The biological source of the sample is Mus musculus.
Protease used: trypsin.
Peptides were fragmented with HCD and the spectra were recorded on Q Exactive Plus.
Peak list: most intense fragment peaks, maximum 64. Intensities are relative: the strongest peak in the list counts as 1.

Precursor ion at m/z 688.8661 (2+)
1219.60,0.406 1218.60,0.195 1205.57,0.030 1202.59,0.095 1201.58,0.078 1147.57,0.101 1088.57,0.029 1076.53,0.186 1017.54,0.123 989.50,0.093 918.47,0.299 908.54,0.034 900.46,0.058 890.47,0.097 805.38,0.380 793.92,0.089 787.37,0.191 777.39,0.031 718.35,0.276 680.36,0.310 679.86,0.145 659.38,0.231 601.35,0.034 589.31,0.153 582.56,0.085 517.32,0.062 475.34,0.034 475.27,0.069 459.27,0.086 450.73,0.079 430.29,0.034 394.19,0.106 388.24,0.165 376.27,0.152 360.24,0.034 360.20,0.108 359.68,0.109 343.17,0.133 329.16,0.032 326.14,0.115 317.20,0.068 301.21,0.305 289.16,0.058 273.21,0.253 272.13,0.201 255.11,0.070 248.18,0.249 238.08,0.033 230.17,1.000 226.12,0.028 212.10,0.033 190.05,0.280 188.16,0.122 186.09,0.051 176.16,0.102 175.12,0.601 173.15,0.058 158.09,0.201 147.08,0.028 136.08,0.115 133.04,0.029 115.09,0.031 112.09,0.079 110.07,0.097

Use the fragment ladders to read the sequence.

The precursor m/z of 688.8661 at charge 2+ translates to a neutral mass of 1375.718 Da.

Reading the y ions from the C-terminus, with water plus a proton (19.018) as the start:
y1 175.12: +156.10 = R
y2 289.16: +114.04 = N
y3 360.20: +71.04 = A
y4 459.27: +99.07 = V
y6 659.38: +200.11 = a gap that fits L/I + S, or T + V (order open)
y? 989.50: +330.12 = a gap (residues unknown)
y? 1076.53: +87.03 = S
Whole peptide (MH+) minus the last y ion: 300.19 = A with the terminal +229.16

The b-ion series, read from the N-terminus, with a start of 1.007 (one proton):
b1 301.21: +300.20 = A with the terminal +229.16
b2 388.24: +87.03 = S
b3 475.27: +87.03 = S
b4 589.31: +114.04 = N
b5 718.35: +129.04 = E
b6 805.38: +87.03 = S
b7 918.47: +113.09 = L/I
b8 1017.54: +99.07 = V
b9 1088.57: +71.03 = A
From the last b ion to the whole peptide (MH+, less water): 270.14 = a gap that fits N + R (order open)

The match is [+229.1629]-ASSNESLVANR (calculated mass 1375.726 Da). The steps do not tell L from I, so the letters chosen there are not shown by the ladders.

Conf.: 0.99
Fragment matches: y1 at 175.12, y2 at 289.16, y3 at 360.20, y4 at 459.27, y6 at 659.38, y9 at 989.50, y10 at 1076.53, b1 at 301.21, b2 at 388.24, b3 at 475.27, b4 at 589.31, b5 at 718.35, b6 at 805.38, b7 at 918.47, b8 at 1017.54, b9 at 1088.57, y1-NH3 at 158.09, y2-NH3 at 272.13, y3-NH3 at 343.17, b6-H2O at 787.37, b7-H2O at 900.46, a1 at 273.21, a2 at 360.24, a6 at 777.39, a7 at 890.47, precursor-H2O^2 at 679.86, precursor-NH3^2 at 680.36, int AN at 186.09, immonium R-NH3 at 112.09, tag ion at 230.17